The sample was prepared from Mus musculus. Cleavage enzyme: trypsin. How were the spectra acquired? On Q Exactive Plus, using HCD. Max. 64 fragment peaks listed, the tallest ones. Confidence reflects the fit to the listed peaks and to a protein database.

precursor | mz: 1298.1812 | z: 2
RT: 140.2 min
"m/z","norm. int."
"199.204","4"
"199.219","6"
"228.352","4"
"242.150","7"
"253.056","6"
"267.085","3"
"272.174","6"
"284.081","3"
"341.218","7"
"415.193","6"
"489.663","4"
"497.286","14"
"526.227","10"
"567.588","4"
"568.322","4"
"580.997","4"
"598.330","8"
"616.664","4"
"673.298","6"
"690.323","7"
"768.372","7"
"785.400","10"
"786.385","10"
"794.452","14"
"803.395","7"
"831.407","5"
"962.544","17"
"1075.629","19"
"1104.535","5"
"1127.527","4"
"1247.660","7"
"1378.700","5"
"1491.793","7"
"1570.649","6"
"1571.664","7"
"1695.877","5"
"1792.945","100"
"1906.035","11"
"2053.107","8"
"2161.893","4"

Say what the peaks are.
* 272.174 = y2
* 415.193 = b5
* 497.286 = y4
* 526.227 = b6-NH3
* 598.330 = y5
* 673.298 = b7-NH3
* 690.323 = b7
* 785.400 = b8-H2O
* 786.385 = b8-NH3
* 794.452 = y7
* 803.395 = b8
* 962.544 = y9
* 1075.629 = y10
* 1104.535 = b11
* 1247.660 = y12
* 1378.700 = y13
* 1491.793 = y14
* 1695.877 = y16
* 1792.945 = y17
* 1906.035 = y18
* 2053.107 = y19

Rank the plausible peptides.
TGANAQFLPGFLMGDLPAPVTPQPR 99%

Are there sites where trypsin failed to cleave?
It has none.

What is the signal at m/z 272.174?
The peak at m/z 272.174 comes from y2, that is, the last 2 residues (PR), charge 1+.